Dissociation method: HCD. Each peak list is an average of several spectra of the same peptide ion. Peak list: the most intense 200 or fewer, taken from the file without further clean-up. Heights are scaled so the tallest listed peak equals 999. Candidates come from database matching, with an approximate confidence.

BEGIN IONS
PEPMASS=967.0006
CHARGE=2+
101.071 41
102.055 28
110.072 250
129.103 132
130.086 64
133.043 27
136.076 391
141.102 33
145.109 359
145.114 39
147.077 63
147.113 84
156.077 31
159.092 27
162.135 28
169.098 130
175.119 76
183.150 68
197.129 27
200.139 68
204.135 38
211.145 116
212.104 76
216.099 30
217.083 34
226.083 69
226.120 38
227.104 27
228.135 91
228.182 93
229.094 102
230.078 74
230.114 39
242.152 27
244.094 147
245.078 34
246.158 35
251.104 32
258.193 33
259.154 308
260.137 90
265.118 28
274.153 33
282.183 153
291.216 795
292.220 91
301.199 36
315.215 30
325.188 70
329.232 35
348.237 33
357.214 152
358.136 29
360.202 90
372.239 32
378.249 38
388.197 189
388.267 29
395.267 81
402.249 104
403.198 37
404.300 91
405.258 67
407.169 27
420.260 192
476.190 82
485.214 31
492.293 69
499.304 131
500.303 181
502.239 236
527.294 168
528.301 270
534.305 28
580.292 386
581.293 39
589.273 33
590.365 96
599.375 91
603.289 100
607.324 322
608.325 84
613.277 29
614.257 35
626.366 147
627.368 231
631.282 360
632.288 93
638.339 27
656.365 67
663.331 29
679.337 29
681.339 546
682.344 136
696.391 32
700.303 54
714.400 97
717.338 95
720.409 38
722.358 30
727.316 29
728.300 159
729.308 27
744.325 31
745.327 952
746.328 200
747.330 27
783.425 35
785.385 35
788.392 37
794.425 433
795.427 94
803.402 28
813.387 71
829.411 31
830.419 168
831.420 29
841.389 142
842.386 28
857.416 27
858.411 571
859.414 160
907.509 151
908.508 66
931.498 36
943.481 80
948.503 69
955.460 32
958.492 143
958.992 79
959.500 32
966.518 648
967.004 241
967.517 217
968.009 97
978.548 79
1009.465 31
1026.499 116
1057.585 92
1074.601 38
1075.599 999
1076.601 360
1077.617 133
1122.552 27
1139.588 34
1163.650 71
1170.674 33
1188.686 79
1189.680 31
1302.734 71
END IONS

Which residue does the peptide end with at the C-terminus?
Lysine, written K.

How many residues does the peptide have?
Peptide length = 14 residues.

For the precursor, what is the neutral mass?
Using (m/z − 1.00728) × 2, the mass is 1931.987 Da.

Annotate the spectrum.
y1: 291.216
y2: 420.260
y3: 580.292
y4: 681.339
y5: 794.425
y6: 907.509
y7: 978.548
y8: 1075.599
y9: 1188.686
y10: 1302.734
b1: 259.154
b2: 388.197
b3: 502.239
b4: 631.282
b5: 745.327
b6: 858.411
b7: 955.460
b8: 1026.499
b9: 1139.588
y2-H2O: 402.249
y4-H2O: 663.331
y8-H2O: 1057.585
y9-H2O: 1170.674
y13-NH3++: 829.411
b3-NH3: 485.214
b4-H2O: 613.277
b4-NH3: 614.257
b5-H2O: 727.316
b5-NH3: 728.300
b6-NH3: 841.389
b9-NH3: 1122.552
a2: 360.202
a4: 603.289
a5: 717.338
a6: 830.419
precursor-NH3++: 958.492
precursor++: 967.004
int(PA-CO): 141.102
int(PA): 169.098
int(LP-CO): 183.150
int(NL-CO): 200.139
int(LP): 211.145
int(EN-CO): 216.099
int(EN-H2O): 226.083
int(NL): 228.135
int(EN): 244.094
int(LPA): 282.183
int(NLP): 325.188
int(NEN): 358.136
int(LPAI): 395.267
imm. E: 102.055
imm. C(cam): 133.043
cleaved tag: 145.109
y1 isotope: 292.220
y3 isotope: 581.293
b4 isotope: 632.288
y4 isotope: 682.344
b5-NH3 isotope: 729.308
b5 isotope: 746.328
b5 2nd isotope: 747.330
y5 isotope: 795.427
a6 isotope: 831.420
b6-NH3 isotope: 842.386
b6 isotope: 859.414
y6 isotope: 908.508
precursor-NH3++ isotope: 958.992
precursor-NH3++ 2nd isotope: 959.500
precursor++ isotope: 967.517
precursor++ 2nd isotope: 968.009
y8 isotope: 1076.601
y8 2nd isotope: 1077.617
y9 isotope: 1189.680

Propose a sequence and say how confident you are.
#1 [iTRAQ4plex]-NENENLPAILTC[Carbamidomethyl]EK[iTRAQ4plex], very strong, 99%

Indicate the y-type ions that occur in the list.
y1, y2, y3, y4, y5, y6, y7, y8, y9 and y10.

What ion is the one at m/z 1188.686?
The signal at m/z 1188.686 is annotated y9: the last 9 residues (LPAILTCEK), charge 1+.

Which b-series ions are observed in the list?
b1, b2, b3, b4, b5, b6, b7, b8 and b9.